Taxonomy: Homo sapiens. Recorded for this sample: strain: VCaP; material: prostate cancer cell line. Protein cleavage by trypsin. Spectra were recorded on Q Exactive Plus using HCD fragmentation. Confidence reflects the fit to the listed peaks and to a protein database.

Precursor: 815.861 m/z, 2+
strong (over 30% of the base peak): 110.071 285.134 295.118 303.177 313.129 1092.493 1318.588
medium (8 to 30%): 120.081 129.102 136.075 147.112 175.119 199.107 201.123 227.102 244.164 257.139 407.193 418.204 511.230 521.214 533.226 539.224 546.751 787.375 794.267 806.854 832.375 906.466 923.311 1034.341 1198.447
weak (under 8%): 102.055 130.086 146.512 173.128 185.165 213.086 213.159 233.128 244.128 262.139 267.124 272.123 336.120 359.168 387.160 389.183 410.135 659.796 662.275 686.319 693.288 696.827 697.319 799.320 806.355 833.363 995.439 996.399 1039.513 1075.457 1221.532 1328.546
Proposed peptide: [Formyl]-FHPEPYGLEDDQR - favoured
Neutral mass: 1629.707 Da
Labelled peaks:
* 175.119 = y1
* 303.177 = y2
* 418.204 = y3
* 533.226 = y4
* 662.275 = y5
* 832.375 = y7
* 995.439 = y8
* 1092.493 = y9
* 546.751 = y9++
* 1221.532 = y10
* 1318.588 = y11
* 659.796 = y11++
* 313.129 = b2
* 539.224 = b4
* 1328.546 = b11
* 1075.457 = y9-NH3
* 295.118 = b2-H2O
* 521.214 = b4-H2O
* 285.134 = a2
* 511.230 = a4
* 806.854 = p-H2O++
* 199.107 = internal PE-CO
* 227.102 = internal PE
* 102.055 = immonium E
* 110.071 = immonium H
* 120.081 = immonium F
* 136.075 = immonium Y